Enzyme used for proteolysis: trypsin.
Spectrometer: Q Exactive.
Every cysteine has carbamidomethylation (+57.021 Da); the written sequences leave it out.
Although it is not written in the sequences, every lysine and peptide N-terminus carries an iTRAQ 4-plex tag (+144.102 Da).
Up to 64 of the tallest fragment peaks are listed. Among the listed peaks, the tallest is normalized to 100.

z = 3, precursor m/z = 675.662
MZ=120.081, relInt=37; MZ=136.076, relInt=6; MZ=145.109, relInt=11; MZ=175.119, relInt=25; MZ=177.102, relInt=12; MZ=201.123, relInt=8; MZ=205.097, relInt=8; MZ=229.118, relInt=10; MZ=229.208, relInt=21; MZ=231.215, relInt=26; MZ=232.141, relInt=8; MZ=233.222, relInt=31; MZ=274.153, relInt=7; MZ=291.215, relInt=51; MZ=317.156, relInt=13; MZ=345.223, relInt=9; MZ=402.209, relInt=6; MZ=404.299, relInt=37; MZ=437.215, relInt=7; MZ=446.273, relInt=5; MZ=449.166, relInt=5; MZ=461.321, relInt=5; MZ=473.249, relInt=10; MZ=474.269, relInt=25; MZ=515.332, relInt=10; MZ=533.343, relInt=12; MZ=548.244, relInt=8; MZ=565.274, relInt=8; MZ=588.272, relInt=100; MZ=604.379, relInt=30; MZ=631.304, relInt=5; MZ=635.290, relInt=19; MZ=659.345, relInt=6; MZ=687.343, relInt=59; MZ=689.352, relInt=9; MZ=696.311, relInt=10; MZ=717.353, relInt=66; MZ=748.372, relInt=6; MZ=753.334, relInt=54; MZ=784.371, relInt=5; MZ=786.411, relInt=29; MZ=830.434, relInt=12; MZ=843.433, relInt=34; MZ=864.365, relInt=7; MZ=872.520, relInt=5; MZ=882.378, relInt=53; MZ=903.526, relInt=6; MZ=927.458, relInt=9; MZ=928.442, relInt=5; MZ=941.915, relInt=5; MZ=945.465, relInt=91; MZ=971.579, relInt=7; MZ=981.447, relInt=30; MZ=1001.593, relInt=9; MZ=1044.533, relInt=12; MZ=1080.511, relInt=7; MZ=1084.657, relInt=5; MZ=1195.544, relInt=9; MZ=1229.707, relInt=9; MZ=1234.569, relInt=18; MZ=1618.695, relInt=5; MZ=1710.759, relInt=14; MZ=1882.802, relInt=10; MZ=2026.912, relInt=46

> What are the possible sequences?
SLENELDVVEGMQFDR [secure, 99%]

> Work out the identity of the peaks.
imm. F = 120.081, intact tag = 145.109, y1 = 175.119, int(LD-CO) = 201.123, int(LD) = 229.118, b1 = 232.141, b2 = 345.223, y3 = 437.215, a3 = 446.273, b3 = 474.269, y4-NH3 = 548.244, y4 = 565.274, y5 = 696.311, b5 = 717.353, y6 = 753.334, b6 = 830.434, y7-H2O = 864.365, y7 = 882.378, b7-H2O = 927.458, b7-NH3 = 928.442, b7 = 945.465, y8 = 981.447, b8 = 1044.533, y9 = 1080.511, y10 = 1195.544
Likely interfering peptide: EAGADVVGFEDLAAEIK [z=3] - y1 = 291.215, b3 = 402.209, y2 = 404.299, b4 = 473.249, y3 = 533.343, b5 = 588.272, y4 = 604.379, b6 = 687.343, b7 = 786.411, b8 = 843.433, y7 = 903.526, b11 = 1234.569